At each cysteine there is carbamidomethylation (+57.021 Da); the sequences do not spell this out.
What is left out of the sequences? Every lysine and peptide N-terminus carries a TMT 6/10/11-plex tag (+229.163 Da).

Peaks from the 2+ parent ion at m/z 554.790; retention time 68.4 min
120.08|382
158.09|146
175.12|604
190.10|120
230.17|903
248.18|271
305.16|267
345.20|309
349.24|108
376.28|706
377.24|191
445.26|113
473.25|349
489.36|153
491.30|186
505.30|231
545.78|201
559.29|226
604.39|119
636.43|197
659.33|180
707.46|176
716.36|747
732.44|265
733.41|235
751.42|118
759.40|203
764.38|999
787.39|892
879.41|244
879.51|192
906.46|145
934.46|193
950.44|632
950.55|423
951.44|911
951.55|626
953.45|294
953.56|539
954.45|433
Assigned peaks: y1 +R 175.12, y7 764.38, b1 +D 345.20, b3 +GA 473.25, b4 +W 659.33, b5 +G 716.36, b6 +A 787.39, b7 +F 934.46, y1-NH3 158.09, y2-NH3 305.16, a3 445.26, a6 759.40, a7 906.46, prec-H2O++ 545.78, Imm-F 120.08, whole tag 230.17
Rank 1: DGAWGAFR
Confidence: high, 99%
Runners-up: n/a
Elemental formula: C48[13C]4H74N13[15N]O13
Calculated mass: 1107.5664 Da
Share of listed intensity explained: 47%
Bonds covered: 6 of 7
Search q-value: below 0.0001

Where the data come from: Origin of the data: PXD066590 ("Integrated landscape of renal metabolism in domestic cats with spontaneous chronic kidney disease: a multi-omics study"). organism=Felis catus. Sample details: material: kidney cortex. Digestion was done with trypsin. Acquired on Orbitrap Fusion Lumos.